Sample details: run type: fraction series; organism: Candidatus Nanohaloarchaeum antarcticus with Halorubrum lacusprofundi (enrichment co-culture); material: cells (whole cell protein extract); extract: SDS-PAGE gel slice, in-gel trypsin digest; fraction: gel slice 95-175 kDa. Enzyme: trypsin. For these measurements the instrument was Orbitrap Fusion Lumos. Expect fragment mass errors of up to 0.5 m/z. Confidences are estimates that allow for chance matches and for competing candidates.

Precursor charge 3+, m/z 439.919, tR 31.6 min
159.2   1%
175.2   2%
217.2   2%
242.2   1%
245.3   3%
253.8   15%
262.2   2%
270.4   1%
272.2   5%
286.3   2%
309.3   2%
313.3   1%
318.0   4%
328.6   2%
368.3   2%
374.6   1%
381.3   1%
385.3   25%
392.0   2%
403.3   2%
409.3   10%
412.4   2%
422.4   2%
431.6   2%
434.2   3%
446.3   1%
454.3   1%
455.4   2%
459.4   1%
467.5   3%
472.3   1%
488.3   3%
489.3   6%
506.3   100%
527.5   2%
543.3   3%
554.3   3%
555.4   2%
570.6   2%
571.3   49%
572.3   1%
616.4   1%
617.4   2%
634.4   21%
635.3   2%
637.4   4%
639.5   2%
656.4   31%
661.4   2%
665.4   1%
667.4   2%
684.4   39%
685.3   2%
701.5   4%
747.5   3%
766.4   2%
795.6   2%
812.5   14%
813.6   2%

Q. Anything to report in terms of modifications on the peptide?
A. No, there is none to report.

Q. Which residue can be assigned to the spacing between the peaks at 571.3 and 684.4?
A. The residue mass of leucine or isoleucine (L/I) is 113.1, which matches the gap of 113.1.

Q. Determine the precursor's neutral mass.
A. Applying (m/z − 1.00728) × 3 yields 1316.735 Da.

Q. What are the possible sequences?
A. RLDWIKPFSR, 0.99

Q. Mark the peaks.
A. y1 175.2 | y2 262.2 | y3 409.3 | y4 506.3 | y4^2 253.8 | y5 634.4 | y5^2 318.0 | y6 747.5 | y7^2 467.5 | b3 385.3 | b4 571.3 | b5 684.4 | b6 812.5 | y4-H2O 488.3 | y4-NH3 489.3 | y5-NH3 617.4 | b3-NH3 368.3 | b4-NH3 554.3 | b5-NH3 667.4 | a4 543.3 | b4 13C 572.3 | y5 13C 635.3 | b5 13C 685.3 | b6 13C 813.6

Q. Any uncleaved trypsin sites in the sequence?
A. The count is 1, after R1.

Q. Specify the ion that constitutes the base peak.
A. At m/z 506.3 the ion is y4, which denotes the last 4 residues (PFSR), charge 1+.

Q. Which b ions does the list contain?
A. b3, b4, b5 and b6.